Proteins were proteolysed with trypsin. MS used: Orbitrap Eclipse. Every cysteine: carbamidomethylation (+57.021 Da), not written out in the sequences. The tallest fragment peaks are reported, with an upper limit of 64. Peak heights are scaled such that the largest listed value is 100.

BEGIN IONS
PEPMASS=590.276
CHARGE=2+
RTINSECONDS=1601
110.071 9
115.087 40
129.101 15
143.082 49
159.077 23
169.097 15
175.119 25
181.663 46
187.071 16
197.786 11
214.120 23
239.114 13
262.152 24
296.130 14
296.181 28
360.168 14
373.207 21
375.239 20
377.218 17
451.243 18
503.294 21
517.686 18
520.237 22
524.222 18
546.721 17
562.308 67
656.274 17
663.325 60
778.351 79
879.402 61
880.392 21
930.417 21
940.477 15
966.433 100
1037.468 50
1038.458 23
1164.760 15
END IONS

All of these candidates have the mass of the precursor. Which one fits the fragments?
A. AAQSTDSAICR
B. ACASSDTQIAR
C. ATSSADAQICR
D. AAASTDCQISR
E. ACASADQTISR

Answer: D

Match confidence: near certain
Ions assigned: 966.433 = y8 | 778.351 = y6 | 879.402 = y7 | 663.325 = y5 | 1037.468 = y9 | 143.082 = b2 | 115.087 = a2 | 175.119 = y1 | 262.152 = y2 | 159.077 = int. AS | 214.120 = b3 | 503.294 = y4 | 375.239 = y3